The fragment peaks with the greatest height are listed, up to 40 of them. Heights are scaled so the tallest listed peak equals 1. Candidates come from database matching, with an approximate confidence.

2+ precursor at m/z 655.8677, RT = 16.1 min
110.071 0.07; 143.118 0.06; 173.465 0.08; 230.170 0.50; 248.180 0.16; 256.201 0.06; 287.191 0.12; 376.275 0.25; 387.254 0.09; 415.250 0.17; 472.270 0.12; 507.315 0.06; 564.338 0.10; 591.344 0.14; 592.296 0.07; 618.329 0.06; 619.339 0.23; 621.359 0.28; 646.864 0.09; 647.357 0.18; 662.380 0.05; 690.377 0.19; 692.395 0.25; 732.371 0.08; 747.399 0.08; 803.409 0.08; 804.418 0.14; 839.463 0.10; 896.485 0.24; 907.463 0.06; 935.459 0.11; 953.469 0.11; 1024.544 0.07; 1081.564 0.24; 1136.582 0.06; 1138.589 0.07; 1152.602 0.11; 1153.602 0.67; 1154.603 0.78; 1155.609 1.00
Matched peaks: {"tag ion": 230.170, "b(1)+": 287.191, "y(1)+": 376.275, "a(2)+": 387.254, "b(2)+": 415.250, "b(3)+": 472.270, "y(2)+": 507.315, "y(3)+": 564.338, "a(4)+": 591.344, "b(4)+": 619.339, "y(4)+": 621.359, "precursor-H2O++": 646.864, "precursor-NH3++": 647.357, "a(5)+": 662.380, "b(5)+": 690.377, "y(5)+": 692.395, "b(6)+": 747.399, "b(7)+": 804.418, "y(6)+": 839.463, "y(7)+": 896.485, "a(8)+": 907.463, "b(8)+": 935.459, "y(8)+": 1024.544}
Interpretation: (tmt)-GQGFAGGMK(tmt) [0.99]
Modified residues: a TMT 6/10/11-plex tag on the N-terminus and a TMT 6/10/11-plex tag on K9; Elemental formula: C52[13C]8H97N13[15N]2O15S; Theoretical neutral mass: 1309.7218 Da; Mass error: -0.8 ppm; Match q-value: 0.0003; From protein: Large ribosomal subunit protein uL3m (CTHT_0002530, G0RZD0); Measured neutral mass: 1309.721 Da; Order taken from the database: none

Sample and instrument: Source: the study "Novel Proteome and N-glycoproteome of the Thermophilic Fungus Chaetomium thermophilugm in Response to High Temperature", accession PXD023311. The sample originates from Thermochaetoides thermophila. Recorded for this sample: strain: CGMCC 3.17990; material: mycelium; medium: CCM medium; time: 3 days growth; temperature: 30, 50 and 55 °C mixed in one TMT set; fraction: 17. Protease: trypsin. For these measurements the instrument was Q Exactive Plus and fragmentation was done by HCD.